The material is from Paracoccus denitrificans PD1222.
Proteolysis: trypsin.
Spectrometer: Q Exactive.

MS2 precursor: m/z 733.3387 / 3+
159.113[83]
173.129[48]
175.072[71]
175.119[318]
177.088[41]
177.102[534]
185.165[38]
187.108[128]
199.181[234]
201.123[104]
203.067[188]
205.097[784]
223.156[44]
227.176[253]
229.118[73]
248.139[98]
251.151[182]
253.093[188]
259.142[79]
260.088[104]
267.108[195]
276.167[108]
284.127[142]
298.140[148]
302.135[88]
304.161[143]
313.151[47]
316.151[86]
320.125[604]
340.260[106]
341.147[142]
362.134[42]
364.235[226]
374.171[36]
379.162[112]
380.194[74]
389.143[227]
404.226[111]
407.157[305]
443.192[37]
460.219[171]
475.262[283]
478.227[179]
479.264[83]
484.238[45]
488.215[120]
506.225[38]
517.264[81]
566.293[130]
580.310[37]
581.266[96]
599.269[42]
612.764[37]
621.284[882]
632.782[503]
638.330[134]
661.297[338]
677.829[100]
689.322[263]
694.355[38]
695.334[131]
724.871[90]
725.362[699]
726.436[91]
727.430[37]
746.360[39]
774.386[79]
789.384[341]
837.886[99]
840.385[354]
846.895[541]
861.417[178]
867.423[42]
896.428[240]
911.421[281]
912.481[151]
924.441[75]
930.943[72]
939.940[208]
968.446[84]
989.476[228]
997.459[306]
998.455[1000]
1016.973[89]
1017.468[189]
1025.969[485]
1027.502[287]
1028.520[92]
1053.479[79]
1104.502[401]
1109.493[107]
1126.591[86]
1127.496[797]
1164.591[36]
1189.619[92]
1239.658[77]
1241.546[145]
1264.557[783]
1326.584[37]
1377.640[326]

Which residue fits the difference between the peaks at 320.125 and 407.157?
A difference of 87.032 is observed; it matches serine (S), residue mass 87.032.

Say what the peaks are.
175.119 is y1; 276.167 is y2; 404.226 is y3; 475.262 is y4; 638.330 is y5; 725.362 is y6; 840.385 is y7; 911.421 is y8; 998.455 is y9; 1127.496 is y10; 1264.557 is y11; 632.782 is y11 2+; 1377.640 is y12; 689.322 is y12 2+; 789.384 is y14 2+; 846.895 is y15 2+; 896.428 is y16 2+; 939.940 is y17 2+; 997.459 is y18 2+; 1025.969 is y19 2+; 205.097 is b2; 320.125 is b3; 407.157 is b4; 506.225 is b5; 259.142 is y2-NH3; 1109.493 is y10-H2O; 837.886 is y15-H2O 2+; 930.943 is y17-H2O 2+; 1016.973 is y19-H2O 2+; 389.143 is b4-H2O; 488.215 is b5-H2O; 177.102 is a2; 379.162 is a4; 478.227 is a5; 159.113 is internal SV-CO; 173.129 is internal SI-CO; 175.072 is internal DS-CO; 187.108 is internal SV; 199.181 is internal IL-CO; 201.123 is internal SI; 203.067 is internal DS; 223.156 is internal LH-CO; 227.176 is internal IL; 251.151 is internal LH; 260.088 is internal GDS; 267.108 is internal HE; 284.127 is internal DSV-H2O; 298.140 is internal DSI-H2O; 302.135 is internal DSV; 316.151 is internal DSI; 364.235 is internal ILH; 380.194 is internal LHE; 1017.468 is y19-H2O 2+ 13C

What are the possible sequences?
FGDSVDSILHESADSYAQTR, probability 99%

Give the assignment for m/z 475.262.
m/z 475.262 is assigned as y4, that is, the last 4 residues (AQTR), charge 1+.

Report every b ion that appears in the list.
b2, b3, b4 and b5.

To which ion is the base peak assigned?
For m/z 998.455, the assignment is y9: the last 9 residues (SADSYAQTR), charge 1+.

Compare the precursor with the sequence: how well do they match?
We calculate m/z 733.3381, so the error is +0.9 ppm.